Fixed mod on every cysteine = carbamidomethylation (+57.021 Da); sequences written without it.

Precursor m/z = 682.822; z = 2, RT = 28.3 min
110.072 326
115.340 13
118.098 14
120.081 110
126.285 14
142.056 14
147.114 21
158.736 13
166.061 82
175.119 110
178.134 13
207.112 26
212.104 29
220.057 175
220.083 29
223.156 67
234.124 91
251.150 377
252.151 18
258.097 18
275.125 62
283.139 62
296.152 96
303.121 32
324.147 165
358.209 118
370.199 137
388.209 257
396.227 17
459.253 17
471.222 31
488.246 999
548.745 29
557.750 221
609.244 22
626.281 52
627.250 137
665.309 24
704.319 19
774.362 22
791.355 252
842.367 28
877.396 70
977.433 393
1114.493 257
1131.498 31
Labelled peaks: 175.119 (y(1) +R); 488.246 (y(4) +PSE); 704.319 (y(6) +TD); 791.355 (y(7) +S); 977.433 (y(8) +W); 1114.493 (y(9) +H); 557.750 (y(9)^2+); 626.281 (y(10)^2+ +H); 251.150 (b(2) +LH); 388.209 (b(3) +H); 877.396 (b(7)); 471.222 (y(4)-17); 548.745 (y(9)-18^2+); 370.199 (b(3)-18); 223.156 (a(2)); 275.125 (int HH); 296.152 (int HW-28); 324.147 (int HW); 110.072 (immonium H)
What it could be:
- LHHWSTDPSER | 99%
Modified residues: none
Elemental formula: C59H85N19O19
Calculated mass: 1363.6269 Da
Bonds covered: 7 of 10
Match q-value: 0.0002
Organism: Drosophila melanogaster
Measured neutral mass: 1363.629 Da
Likely interfering peptide: FSGGDQDEATPNK/2 at m/z 683.30, with 147.114 (y(1)); 358.209 (y(3)); 459.253 (y(4)); 774.362 (y(7)); 1131.498 (y(11))

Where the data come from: Sample origin: Drosophila melanogaster. Experimental condition: material: flight muscle. Proteins were proteolysed with trypsin. For these measurements the instrument was Q Exactive HF and fragmentation was done by HCD.